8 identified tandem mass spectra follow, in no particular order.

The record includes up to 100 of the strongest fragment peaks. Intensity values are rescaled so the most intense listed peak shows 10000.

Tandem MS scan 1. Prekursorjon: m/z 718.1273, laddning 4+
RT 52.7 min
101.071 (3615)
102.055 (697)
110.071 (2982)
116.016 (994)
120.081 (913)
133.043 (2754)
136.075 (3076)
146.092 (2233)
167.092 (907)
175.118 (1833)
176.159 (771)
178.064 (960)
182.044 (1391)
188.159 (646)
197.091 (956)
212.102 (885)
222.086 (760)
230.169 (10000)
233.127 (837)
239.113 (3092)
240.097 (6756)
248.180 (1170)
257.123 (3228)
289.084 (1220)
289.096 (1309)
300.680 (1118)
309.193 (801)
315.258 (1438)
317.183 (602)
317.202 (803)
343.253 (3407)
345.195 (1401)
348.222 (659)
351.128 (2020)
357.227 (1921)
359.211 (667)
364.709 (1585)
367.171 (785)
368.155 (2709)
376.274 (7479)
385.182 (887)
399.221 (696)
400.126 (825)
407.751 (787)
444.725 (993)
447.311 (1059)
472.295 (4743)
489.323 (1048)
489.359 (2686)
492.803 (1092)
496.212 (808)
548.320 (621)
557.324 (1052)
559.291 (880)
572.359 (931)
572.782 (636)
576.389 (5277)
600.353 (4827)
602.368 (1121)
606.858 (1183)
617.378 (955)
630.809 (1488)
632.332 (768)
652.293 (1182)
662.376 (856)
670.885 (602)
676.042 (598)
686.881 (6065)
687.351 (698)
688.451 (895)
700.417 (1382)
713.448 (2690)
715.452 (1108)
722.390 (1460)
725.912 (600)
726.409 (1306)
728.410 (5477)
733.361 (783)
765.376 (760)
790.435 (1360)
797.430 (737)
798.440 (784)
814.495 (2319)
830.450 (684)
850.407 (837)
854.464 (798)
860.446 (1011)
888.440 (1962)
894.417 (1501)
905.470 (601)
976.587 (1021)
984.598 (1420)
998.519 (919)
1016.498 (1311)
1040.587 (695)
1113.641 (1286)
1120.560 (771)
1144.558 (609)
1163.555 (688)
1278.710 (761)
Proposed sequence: (+229.16)-LEQQC(+57.02)QQQQQQVEGLTHSLK(+229.16) picked at isotope +1 (0.85); or (+229.16)-LEQQC(+57.02)QQQQQ(+0.98)QVEGLTHSLK(+229.16) (0.05)
Modifications: a TMT 6/10/11-plex tag on the N-terminus, carbamidomethylation on C5 and a TMT 6/10/11-plex tag on K20
Theoretical neutral mass: 2867.4965 Da
Cleavages seen: 16 of 19
Order not shown by the fragments: G14-L15
Fragment assignments (first sequence): 101.071 imm Q; 102.055 imm E; 110.071 imm H; 133.043 imm C(cam); 230.169 cleaved tag; 315.258 a1; 343.253 b1; 348.222 y4-18(2+); 357.227 y4(2+); 376.274 y1; 385.182 int QQQ; 399.221 int VEGL; 407.751 y5(2+); 472.295 b2; 489.359 y2; 492.803 y7(2+); 548.320 y8-18(2+); 557.324 y8(2+); 572.359 a3; 576.389 y3; 600.353 b3; 606.858 y9(2+); 662.376 y10-17(2+); 670.885 y10(2+); 700.417 a4; 713.448 y4; 725.912 y11-18(2+); 726.409 y11-17(2+); 728.410 b4; 790.435 y12-17(2+); 814.495 y5; 854.464 y13-17(2+); 860.446 a5; 888.440 b5; 984.598 y7; 1016.498 b6; 1113.641 y8; 1144.558 b7

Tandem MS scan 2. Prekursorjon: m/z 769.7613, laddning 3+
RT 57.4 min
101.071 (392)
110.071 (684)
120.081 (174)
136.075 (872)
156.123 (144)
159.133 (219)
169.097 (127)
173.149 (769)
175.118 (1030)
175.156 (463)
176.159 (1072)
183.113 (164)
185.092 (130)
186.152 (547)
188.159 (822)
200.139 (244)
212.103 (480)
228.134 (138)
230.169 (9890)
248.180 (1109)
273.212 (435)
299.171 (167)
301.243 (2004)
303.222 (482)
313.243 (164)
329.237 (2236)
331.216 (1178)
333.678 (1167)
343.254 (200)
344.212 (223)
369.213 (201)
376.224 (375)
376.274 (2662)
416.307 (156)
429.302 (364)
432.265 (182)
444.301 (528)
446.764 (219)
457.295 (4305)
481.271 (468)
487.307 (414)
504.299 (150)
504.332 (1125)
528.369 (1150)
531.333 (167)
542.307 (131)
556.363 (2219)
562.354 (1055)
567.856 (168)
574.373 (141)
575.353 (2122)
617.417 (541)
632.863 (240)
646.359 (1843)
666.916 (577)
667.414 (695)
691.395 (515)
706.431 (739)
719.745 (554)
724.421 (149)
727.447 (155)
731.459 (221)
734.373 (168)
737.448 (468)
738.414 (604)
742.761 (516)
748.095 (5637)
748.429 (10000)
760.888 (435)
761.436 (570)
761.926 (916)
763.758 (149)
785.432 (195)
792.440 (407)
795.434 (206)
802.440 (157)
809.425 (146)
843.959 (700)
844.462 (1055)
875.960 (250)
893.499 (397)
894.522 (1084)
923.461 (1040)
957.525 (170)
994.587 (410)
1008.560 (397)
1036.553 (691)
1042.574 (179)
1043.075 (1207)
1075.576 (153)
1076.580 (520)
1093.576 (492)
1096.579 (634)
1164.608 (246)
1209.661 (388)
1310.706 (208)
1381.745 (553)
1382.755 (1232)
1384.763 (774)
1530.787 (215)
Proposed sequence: (+229.16)-VQVPNM(+15.99)QDK(+229.16)TEWK(+229.16) picked at isotope +1 (0.95)
Modifications: a TMT 6/10/11-plex tag on the N-terminus, oxidation on M6, a TMT 6/10/11-plex tag on K9 and a TMT 6/10/11-plex tag on K13
Theoretical neutral mass: 2305.2709 Da
Cleavages seen: 9 of 12
Order not shown by the fragments: P4-Q7
Fragment assignments: 101.071 imm Q; 230.169 cleaved tag; 301.243 a1; 329.237 b1; 376.274 y1; 429.302 a2; 457.295 b2; 528.369 a3; 556.363 b3; 562.354 y2; 575.353 y5(2+); 632.863 y6(2+); 691.395 y3; 748.095 precursor-64(3+); 748.429 precursor-64(3+)+i; 763.758 precursor-17(3+); 792.440 y4; 843.959 y10-64(2+); 844.462 y10-64(2+)+i; 875.960 y10(2+); 1093.576 b8-64

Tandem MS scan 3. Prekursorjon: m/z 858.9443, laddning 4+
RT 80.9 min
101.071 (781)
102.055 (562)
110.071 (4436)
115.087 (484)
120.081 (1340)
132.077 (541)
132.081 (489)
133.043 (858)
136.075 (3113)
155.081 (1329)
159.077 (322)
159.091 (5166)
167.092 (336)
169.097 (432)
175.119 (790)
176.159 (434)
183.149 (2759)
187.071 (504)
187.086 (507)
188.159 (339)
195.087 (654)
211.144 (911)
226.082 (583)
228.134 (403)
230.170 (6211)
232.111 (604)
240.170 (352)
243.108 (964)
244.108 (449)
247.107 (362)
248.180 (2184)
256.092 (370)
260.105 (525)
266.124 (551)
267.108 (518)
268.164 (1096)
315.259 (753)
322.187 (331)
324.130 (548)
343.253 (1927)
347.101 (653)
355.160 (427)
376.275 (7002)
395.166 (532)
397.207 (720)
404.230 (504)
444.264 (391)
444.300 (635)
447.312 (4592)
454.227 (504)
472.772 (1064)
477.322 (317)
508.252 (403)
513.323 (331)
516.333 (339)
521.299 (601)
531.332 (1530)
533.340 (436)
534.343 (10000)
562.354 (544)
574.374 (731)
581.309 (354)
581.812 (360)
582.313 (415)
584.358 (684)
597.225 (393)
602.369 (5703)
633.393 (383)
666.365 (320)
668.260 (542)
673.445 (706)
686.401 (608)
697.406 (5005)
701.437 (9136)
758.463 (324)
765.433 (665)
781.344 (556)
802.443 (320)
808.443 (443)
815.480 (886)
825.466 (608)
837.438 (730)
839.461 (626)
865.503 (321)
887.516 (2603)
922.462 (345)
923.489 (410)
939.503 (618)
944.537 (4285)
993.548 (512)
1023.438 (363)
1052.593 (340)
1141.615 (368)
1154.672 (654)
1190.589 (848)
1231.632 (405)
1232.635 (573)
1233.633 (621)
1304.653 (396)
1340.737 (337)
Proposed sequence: (+229.16)-ITSAVWGPLGEC(+57.02)VIAGHESGELNQYSAK(+229.16) picked at isotope +1 (0.99)
Modifications: a TMT 6/10/11-plex tag on the N-terminus, carbamidomethylation on C12 and a TMT 6/10/11-plex tag on K28
Theoretical neutral mass: 3430.7597 Da
Cleavages seen: 16 of 27
Order not shown by the fragments: P8-L9, G10-E11, C12-E21
Fragment assignments: 101.071 imm Q; 102.055 imm E; 110.071 imm H; 133.043 imm C(cam); 136.075 imm Y; 155.081 int GP; 159.077 int SA; 159.091 imm W; 167.092 int GH-28; 183.149 int PL-28; 187.071 int GE; 195.087 int GH; 211.144 int PL; 228.134 int LN; 230.170 cleaved tag; 232.111 int C(+57.02)V-28; 243.108 int NQ; 244.108 int WG; 260.105 int C(+57.02)V; 266.124 int AGH; 267.108 int HE; 268.164 int GPL; 315.259 a1; 324.130 int GHE; 343.253 b1; 347.101 int GEC(+57.02); 376.275 y1; 395.166 int AGHE; 397.207 int PLGE; 404.230 y5-18(2+); 444.300 b2; 447.312 y2; 513.323 b3-18; 516.333 y3-18; 531.332 b3; 534.343 y3; 574.374 a4; 582.313 y8-18(2+); 584.358 b4-18; 602.369 b4; 673.445 a5; 697.406 y4; 701.437 b5; 808.443 y5-17; 825.466 y5; 887.516 b6; 939.503 y6; 944.537 b7; 1052.593 y7; 1154.672 b9; 1190.589 b21(2+); 1340.737 b11

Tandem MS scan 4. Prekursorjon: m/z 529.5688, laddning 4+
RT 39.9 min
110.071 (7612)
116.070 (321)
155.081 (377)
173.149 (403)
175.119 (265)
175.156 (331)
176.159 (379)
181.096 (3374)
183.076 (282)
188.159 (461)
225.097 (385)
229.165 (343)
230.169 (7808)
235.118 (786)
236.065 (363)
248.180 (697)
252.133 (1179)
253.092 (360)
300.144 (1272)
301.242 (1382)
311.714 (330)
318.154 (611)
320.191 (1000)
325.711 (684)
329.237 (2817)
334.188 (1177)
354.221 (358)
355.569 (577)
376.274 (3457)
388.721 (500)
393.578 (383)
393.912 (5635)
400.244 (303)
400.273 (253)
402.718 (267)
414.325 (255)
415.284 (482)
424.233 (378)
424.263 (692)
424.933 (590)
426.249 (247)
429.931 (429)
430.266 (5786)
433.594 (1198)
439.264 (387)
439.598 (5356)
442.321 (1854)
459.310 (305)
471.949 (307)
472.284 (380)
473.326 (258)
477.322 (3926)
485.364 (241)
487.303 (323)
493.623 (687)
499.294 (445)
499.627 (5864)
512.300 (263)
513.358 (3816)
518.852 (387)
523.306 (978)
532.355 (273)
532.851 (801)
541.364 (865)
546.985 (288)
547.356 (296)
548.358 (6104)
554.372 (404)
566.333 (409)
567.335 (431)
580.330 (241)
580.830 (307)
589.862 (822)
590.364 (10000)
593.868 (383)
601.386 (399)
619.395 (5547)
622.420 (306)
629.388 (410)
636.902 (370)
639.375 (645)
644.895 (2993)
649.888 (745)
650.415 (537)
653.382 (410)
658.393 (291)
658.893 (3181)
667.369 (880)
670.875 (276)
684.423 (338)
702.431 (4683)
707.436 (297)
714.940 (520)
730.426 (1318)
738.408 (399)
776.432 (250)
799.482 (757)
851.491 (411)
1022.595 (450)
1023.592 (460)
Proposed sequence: (+229.16)-VIAHGK(+229.16)DHPT(-18.01)AATK(+229.16) (0.90)
Modifications: a TMT 6/10/11-plex tag on the N-terminus, a TMT 6/10/11-plex tag on K6, dehydration on T10 and a TMT 6/10/11-plex tag on K14
Theoretical neutral mass: 2114.2569 Da
Cleavages seen: 13 of 13
Order not shown by the fragments: none
Fragment assignments: 110.071 imm H; 155.081 int T(-18.01)A; 181.096 int PT(-18.01); 225.097 int DH-28; 230.169 cleaved tag; 235.118 int HP; 252.133 int PT(-18.01)A; 253.092 int DH; 300.144 int HPT(-18.01)-18; 301.242 a1; 318.154 int HPT(-18.01); 325.711 b4(2+); 329.237 b1; 354.221 b5(2+); 355.569 b6(3+); 376.274 y1; 393.912 b7(3+); 400.244 y6(2+); 414.325 a2; 415.284 int GK(+229.16); 439.598 b8(3+); 442.321 b2; 459.310 y2-18; 471.949 b9(3+); 472.284 b9(3+)+i; 477.322 y2; 485.364 a3; 499.627 b10(3+); 513.358 b3; 523.306 b11(3+); 532.851 b6(2+); 546.985 b12(3+); 548.358 y3; 590.364 b7(2+); 601.386 y4-18; 619.395 y4; 622.420 a4; 649.888 b8-18(2+); 650.415 b4; 658.893 b8(2+); 667.369 int HGK(+229.16)D; 684.423 y5-18; 702.431 y5; 707.436 b5; 799.482 y6

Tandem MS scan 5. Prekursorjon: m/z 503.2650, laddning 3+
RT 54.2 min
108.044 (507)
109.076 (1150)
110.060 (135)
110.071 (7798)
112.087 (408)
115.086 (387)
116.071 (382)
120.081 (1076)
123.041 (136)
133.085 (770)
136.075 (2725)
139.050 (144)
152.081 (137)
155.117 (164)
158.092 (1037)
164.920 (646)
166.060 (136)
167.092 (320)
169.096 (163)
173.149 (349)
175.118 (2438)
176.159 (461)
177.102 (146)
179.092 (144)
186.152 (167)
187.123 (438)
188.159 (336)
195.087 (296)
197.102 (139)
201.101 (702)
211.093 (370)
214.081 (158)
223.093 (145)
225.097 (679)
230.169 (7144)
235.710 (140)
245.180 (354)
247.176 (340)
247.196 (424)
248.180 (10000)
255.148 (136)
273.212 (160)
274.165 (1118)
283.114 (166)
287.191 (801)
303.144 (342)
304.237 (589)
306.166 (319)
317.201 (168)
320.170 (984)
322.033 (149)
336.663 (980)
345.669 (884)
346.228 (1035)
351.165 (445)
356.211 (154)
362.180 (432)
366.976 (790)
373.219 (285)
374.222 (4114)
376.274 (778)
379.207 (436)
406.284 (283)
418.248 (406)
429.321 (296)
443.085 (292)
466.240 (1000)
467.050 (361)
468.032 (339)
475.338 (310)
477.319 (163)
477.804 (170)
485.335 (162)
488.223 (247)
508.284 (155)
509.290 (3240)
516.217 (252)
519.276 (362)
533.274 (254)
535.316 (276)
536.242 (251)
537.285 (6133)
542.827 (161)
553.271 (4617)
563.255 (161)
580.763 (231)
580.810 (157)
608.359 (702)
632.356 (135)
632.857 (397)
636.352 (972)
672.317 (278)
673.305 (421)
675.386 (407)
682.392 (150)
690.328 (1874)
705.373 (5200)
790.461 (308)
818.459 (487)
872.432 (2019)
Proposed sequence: (+229.16)-GSYVS(-18.01)IHSSGFR (0.90)
Modifications: a TMT 6/10/11-plex tag on the N-terminus and dehydration on S5
Theoretical neutral mass: 1506.7782 Da
Cleavages seen: 10 of 11
Order not shown by the fragments: G10-F11
Fragment assignments: 110.071 imm H; 112.087 imm R-17; 120.081 imm F; 136.075 imm Y; 158.092 y1-17; 169.096 int VS(-18.01); 175.118 y1; 197.102 int HS-28; 225.097 int HS; 230.169 cleaved tag; 287.191 b1; 320.170 int S(-18.01)IH; 336.663 y6-18(2+); 345.669 y6(2+); 346.228 a2; 356.211 b2-18; 362.180 y3-17; 374.222 b2; 379.207 y3; 466.240 y4; 509.290 a3; 519.276 b3-18; 536.242 y5-17; 537.285 b3; 553.271 y5; 608.359 a4; 636.352 b4; 672.317 y6-18; 673.305 y6-17; 690.328 y6; 705.373 b5; 790.461 a6; 818.459 b6; 872.432 y8

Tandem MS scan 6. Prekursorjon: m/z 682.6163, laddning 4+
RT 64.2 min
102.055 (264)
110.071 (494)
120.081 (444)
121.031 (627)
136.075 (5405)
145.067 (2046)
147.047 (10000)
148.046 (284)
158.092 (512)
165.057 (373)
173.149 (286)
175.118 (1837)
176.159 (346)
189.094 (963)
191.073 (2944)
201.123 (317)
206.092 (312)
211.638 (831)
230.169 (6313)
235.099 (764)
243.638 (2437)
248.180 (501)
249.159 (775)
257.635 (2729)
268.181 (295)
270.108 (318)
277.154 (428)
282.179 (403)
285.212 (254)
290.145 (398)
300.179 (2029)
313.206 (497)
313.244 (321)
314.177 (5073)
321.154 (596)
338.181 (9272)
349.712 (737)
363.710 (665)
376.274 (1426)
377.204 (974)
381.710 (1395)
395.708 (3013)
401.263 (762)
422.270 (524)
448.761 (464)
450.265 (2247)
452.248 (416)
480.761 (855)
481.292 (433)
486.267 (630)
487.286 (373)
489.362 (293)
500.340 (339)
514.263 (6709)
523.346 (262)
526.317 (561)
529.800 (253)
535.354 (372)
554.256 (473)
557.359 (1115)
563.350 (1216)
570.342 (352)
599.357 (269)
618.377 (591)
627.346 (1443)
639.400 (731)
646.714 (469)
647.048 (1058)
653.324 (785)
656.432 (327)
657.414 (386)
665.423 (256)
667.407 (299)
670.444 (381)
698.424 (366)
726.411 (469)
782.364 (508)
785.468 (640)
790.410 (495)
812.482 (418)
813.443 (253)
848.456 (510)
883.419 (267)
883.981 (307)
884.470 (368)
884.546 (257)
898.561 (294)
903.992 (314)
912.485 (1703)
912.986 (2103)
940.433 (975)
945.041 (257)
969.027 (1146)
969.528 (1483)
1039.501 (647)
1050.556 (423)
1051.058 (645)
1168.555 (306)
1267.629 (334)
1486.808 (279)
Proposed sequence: (+229.16)-M(+15.99)HLYLGAAK(+229.16)VEVGTEVTDYR picked at isotope +1 (0.99)
Modifications: a TMT 6/10/11-plex tag on the N-terminus, oxidation on M1 and a TMT 6/10/11-plex tag on K9
Theoretical neutral mass: 2725.4515 Da
Cleavages seen: 16 of 19
Order not shown by the fragments: A8-K9, V10-E11, T17-D18
Fragment assignments: 102.055 imm E; 110.071 imm H; 136.075 imm Y; 158.092 y1-17; 175.118 y1; 201.123 int VT; 230.169 cleaved tag; 249.159 int LY-28; 257.635 b2(2+); 277.154 int LY; 314.177 b3(2+); 321.154 y2-17; 338.181 y2; 377.204 b1; 395.708 b4(2+); 450.265 b2-64; 452.248 b5(2+); 480.761 b6(2+); 486.267 a2; 487.286 b9(3+); 500.340 int AAK(+229.16); 514.263 b2; 554.256 y4; 557.359 int GAAK(+229.16); 563.350 b3-64; 599.357 a3; 627.346 b3; 653.324 y5; 657.414 int AK(+229.16)VE; 726.411 b4-64; 782.364 y6; 790.410 b4; 848.456 y13(2+); 883.419 y7; 883.981 y14(2+); 912.485 y15(2+); 912.986 y15(2+)+i; 940.433 y8; 969.027 y16(2+); 969.528 y16(2+)+i; 1039.501 y9; 1050.556 y17(2+); 1051.058 y17(2+)+i

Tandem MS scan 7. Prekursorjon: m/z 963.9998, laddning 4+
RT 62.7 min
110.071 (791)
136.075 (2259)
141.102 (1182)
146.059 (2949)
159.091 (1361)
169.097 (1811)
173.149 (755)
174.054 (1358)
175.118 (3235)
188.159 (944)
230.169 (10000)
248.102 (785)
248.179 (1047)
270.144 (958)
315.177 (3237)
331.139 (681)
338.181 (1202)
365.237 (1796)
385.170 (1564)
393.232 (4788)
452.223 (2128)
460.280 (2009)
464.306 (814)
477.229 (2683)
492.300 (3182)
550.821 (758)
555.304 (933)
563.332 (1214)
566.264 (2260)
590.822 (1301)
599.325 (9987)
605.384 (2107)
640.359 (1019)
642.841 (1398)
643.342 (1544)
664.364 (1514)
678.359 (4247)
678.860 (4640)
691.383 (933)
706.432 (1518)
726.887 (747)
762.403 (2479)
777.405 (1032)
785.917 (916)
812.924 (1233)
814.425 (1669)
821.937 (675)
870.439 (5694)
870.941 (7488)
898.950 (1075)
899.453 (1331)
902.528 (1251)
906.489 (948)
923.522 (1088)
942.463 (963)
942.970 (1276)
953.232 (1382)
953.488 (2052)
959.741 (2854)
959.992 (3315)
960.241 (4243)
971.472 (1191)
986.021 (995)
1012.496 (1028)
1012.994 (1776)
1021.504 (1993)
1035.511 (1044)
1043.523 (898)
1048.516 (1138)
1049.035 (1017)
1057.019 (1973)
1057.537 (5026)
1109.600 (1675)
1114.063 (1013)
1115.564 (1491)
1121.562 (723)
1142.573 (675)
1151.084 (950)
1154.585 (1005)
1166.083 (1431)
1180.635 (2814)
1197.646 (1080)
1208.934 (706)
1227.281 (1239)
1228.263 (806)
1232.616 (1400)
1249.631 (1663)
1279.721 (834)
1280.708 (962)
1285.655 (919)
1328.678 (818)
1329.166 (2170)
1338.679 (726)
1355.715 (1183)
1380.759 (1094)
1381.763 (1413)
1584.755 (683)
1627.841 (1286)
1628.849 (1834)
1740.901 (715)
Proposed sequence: (+229.16)-YVLTGRYDSAPATDGSGTALGW(+3.99)TVAWK(+229.16)NNYR (0.90)
Modifications: a TMT 6/10/11-plex tag on the N-terminus, oxidation to kynurenine on W22 and a TMT 6/10/11-plex tag on K27
Theoretical neutral mass: 3851.9637 Da
Cleavages seen: 27 of 30
Order not shown by the fragments: G5-R6, Y7-D8, G17-T18
Fragment assignments: 136.075 imm Y; 141.102 int AP-28; 159.091 imm W; 169.097 int AP; 175.118 y1; 230.169 cleaved tag; 248.102 int GW(+3.99); 270.144 int PAT; 315.177 int TGR; 338.181 y2; 365.237 a1; 385.170 int PATD; 393.232 b1; 452.223 y3; 460.280 b6(2+); 464.306 a2; 492.300 b2; 555.304 y6(2+); 566.264 y4; 590.822 y7(2+); 599.325 b8(2+); 605.384 b3; 640.359 y8(2+); 642.841 b9(2+); 643.342 b9(2+)+i; 678.359 b10(2+); 678.860 b10(2+)+i; 706.432 b4; 726.887 b11(2+); 762.403 b12(2+); 785.917 y10(2+); 812.924 b13(2+); 814.425 y11(2+); 870.439 b14(2+); 870.941 b14(2+)+i; 898.950 b15(2+); 899.453 b15(2+)+i; 902.528 b6-17; 906.489 y13(2+); 923.522 y5; 942.463 b16(2+); 942.970 b16(2+)+i; 959.741 precursor-17(4+); 959.992 precursor-17(4+)+i; 960.241 precursor-17(4+)+2i; 1012.496 b18-18(2+); 1012.994 b18-17(2+); 1021.504 b18(2+); 1048.516 b19-17(2+); 1049.035 y17-17(2+); 1057.019 b19(2+); 1109.600 y6; 1180.635 y7; 1197.646 b8; 1249.631 y21(2+); 1338.679 b10-17; 1355.715 b10; 1380.759 y9; 1381.763 y9+i; 1627.841 y11; 1628.849 y11+i

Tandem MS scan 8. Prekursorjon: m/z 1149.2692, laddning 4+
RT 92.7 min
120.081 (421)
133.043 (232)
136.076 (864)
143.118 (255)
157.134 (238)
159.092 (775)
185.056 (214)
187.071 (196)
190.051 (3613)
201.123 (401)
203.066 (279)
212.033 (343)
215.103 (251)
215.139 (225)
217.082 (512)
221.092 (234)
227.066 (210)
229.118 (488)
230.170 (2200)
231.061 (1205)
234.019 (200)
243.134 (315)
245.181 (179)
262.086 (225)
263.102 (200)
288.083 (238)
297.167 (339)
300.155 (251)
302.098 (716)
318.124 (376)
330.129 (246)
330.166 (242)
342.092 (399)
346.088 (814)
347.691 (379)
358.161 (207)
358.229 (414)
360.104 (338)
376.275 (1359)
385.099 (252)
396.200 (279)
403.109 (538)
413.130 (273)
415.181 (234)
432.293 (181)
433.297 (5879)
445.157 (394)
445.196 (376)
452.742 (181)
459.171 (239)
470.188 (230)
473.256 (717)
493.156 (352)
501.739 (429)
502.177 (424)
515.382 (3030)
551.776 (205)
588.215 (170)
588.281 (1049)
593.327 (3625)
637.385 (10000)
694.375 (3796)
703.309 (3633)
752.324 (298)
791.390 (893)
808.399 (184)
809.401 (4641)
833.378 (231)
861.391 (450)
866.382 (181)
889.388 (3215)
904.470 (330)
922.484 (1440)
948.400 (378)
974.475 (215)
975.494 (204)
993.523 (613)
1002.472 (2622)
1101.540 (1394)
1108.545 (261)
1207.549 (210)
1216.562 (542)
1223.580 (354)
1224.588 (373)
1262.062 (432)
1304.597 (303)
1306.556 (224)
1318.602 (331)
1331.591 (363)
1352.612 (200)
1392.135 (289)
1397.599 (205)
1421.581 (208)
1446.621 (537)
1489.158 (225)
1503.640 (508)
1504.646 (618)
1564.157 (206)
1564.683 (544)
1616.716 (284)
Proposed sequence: (+229.16)-QDDDWIVDDDGIGYVEDGREIFDDDLEDDALDTC(+57.02)GK(+229.16) picked at isotope +2 (0.99)
Modifications: a TMT 6/10/11-plex tag on the N-terminus, carbamidomethylation on C34 and a TMT 6/10/11-plex tag on K36
Theoretical neutral mass: 4591.0386 Da
Cleavages seen: 22 of 35
Order not shown by the fragments: G13-L26
Fragment assignments: 120.081 imm F; 133.043 imm C(cam); 136.076 imm Y; 159.092 imm W; 187.071 int DA; 201.123 int VE-28; 203.066 int DD-28; 215.103 int VD; 215.139 int EI-28; 217.082 int DT; 221.092 int GY; 229.118 int VE; 230.170 cleaved tag; 231.061 int DD; 243.134 int EI; 262.086 int TC(+57.02); 263.102 int FD; 288.083 int DDG; 297.167 y3(2+); 300.155 int DAL; 302.098 int EDG; 330.129 int VDD; 330.166 int LDT; 342.092 int EDD-18; 346.088 int DDD; 347.691 y4(2+); 358.161 int DLE; 358.229 b1; 360.104 int EDD; 376.275 y1; 396.200 y5-18(2+); 403.109 int DDDG; 415.181 int DDAL; 433.297 y2; 445.157 int VDDD; 452.742 y6-18(2+); 459.171 int DDDL; 473.256 b2; 493.156 int FDDD; 588.281 b3; 593.327 y3; 694.375 y4; 703.309 b4; 791.390 y5-18; 809.401 y5; 861.391 a5; 889.388 b5; 904.470 y6-18; 922.484 y6; 974.475 a6; 993.523 y7; 1002.472 b6; 1101.540 b7; 1108.545 y8; 1216.562 b8; 1223.580 y9; 1224.588 y9+i; 1331.591 b9; 1352.612 y10; 1446.621 b10; 1503.640 b11; 1504.646 b11+i; 1616.716 b12

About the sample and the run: Source organism: Mus musculus. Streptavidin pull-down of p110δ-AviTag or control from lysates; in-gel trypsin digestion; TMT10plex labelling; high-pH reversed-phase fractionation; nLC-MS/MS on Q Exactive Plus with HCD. Recorded for this sample: material: CD4+ T cell blasts; extract: streptavidin affinity purification; mixed: p110δ-AviTag vs control pull-down, unstimulated vs TCR-stimulated. Cleavage enzyme: trypsin. How were the spectra acquired? On Q Exactive Plus, using HCD.